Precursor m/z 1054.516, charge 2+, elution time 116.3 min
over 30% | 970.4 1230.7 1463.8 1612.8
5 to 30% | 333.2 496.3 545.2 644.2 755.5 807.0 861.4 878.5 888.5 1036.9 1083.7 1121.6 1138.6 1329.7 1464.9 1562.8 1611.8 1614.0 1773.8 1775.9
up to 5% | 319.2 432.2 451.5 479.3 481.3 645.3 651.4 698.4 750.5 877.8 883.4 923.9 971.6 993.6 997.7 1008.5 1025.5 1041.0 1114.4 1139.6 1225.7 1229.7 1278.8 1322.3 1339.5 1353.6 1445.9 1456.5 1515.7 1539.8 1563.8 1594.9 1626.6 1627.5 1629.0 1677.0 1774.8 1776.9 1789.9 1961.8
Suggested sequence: NFAYPWVFISQGELDGMK[+6.0201] (high, 99%)
Elemental formula: C93[13C]6H140N22O27S
Calculated monoisotopic mass: 2107.0180 Da
Share of listed intensity explained: 64%
Taxon: Saccharomyces cerevisiae
Observed mass: 2107.017 Da
Peak labels: 333.2 b3, 479.3 b4-NH3, 496.3 b4, 698.4 y6, 755.5 y7, 807.0 y14^2+, 861.4 b7-NH3, 878.5 b7, 883.4 y8, 888.5 y15^2+, 923.9 y16^2+, 970.4 y9, 971.6 y9 isotope, 1008.5 b8-NH3, 1025.5 b8, 1083.7 y10, 1121.6 b9-NH3, 1138.6 b9, 1139.6 b9 isotope, 1225.7 b10, 1230.7 y11, 1329.7 y12, 1353.6 b11, 1515.7 y13, 1539.8 b13, 1594.9 y14-H2O, 1612.8 y14, 1614.0 y14 isotope, 1775.9 y15, 1776.9 y15 isotope

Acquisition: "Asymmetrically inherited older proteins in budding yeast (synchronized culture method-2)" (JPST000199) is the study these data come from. Sample from Saccharomyces cerevisiae. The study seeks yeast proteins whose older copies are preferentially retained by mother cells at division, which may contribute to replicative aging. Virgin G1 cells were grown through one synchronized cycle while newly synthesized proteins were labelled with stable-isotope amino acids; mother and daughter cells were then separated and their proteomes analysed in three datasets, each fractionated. The protease used was trypsin. Instrument: LTQ Orbitrap. Fragment m/z values are accurate only to about 0.5.